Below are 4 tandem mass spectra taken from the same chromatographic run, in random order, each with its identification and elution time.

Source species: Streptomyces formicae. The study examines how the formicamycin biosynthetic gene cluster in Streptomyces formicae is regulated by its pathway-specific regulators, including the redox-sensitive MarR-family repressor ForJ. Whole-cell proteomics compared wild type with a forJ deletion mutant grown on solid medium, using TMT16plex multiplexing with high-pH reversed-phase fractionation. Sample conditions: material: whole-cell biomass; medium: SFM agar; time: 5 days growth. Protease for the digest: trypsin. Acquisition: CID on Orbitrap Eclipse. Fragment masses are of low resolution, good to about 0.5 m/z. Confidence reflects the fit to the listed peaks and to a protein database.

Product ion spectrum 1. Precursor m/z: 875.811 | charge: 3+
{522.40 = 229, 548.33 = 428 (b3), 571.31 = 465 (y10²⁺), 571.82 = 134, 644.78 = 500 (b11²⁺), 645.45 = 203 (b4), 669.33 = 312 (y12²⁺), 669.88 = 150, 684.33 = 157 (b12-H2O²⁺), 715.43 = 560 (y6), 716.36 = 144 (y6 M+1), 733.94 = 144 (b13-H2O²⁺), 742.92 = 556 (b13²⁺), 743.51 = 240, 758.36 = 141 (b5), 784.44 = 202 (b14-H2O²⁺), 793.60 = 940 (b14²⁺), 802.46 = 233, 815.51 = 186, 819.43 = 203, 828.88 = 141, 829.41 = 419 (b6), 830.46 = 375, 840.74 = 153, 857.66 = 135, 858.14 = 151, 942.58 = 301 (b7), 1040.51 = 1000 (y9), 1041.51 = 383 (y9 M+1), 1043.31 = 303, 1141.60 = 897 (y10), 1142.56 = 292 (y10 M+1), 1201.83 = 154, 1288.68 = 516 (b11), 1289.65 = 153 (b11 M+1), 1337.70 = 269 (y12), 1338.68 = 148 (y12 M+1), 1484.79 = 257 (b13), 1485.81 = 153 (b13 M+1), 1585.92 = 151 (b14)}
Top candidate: [TMTpro]-SGVPLALGSDSPVTPLDPWGTVR
Chance of being right: 99%
RT: 96.7 min

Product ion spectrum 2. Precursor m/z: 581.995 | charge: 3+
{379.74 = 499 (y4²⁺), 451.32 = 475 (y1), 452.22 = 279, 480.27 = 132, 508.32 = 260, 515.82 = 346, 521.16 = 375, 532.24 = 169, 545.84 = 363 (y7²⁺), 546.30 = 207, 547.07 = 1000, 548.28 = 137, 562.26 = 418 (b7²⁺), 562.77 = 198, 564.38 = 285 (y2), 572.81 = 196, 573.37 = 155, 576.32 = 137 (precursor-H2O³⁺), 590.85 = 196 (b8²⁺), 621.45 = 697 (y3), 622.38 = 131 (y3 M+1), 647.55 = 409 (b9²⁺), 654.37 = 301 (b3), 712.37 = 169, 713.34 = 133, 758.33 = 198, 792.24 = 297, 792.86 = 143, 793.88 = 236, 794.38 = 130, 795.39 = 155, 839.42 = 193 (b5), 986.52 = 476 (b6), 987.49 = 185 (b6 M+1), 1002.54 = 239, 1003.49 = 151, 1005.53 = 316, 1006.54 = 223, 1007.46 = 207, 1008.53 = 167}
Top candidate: [TMTpro]-YADNAFHGLK[TMTpro]
Chance of being right: 99%
RT: 63.6 min

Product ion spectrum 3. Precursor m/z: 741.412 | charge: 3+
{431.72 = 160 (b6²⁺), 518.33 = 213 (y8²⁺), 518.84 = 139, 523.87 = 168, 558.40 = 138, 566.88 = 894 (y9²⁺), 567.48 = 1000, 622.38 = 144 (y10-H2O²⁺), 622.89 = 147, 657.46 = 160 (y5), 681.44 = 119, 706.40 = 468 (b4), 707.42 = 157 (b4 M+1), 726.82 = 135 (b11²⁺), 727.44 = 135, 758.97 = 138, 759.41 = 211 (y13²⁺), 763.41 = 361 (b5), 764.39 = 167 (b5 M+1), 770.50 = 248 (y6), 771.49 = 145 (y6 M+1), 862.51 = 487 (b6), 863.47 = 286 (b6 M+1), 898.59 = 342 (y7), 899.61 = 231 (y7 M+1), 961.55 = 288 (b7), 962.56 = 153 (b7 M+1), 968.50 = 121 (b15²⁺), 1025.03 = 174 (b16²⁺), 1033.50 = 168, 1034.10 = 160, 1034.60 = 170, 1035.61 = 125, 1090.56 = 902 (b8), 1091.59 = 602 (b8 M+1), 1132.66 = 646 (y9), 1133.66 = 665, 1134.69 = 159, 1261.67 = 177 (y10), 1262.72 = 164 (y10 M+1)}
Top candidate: [TMTpro]-SAQDGVVEPHQLQQLIR
Chance of being right: 99%
RT: 69.7 min

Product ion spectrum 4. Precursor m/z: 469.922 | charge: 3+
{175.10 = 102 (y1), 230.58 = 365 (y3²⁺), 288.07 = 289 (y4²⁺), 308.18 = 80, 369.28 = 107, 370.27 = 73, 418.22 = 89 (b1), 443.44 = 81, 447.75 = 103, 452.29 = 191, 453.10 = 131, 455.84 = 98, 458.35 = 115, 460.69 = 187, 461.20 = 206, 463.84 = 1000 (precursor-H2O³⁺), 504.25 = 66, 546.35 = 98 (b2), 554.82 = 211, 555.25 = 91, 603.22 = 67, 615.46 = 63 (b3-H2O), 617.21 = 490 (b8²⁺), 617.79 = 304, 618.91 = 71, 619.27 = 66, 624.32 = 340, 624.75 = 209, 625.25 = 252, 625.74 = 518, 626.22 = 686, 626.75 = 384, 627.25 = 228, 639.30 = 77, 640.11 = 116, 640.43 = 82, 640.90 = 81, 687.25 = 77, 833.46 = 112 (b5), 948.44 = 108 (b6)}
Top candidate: [TMTpro]-LQSAEDRER
Chance of being right: 99%
RT: 35.4 min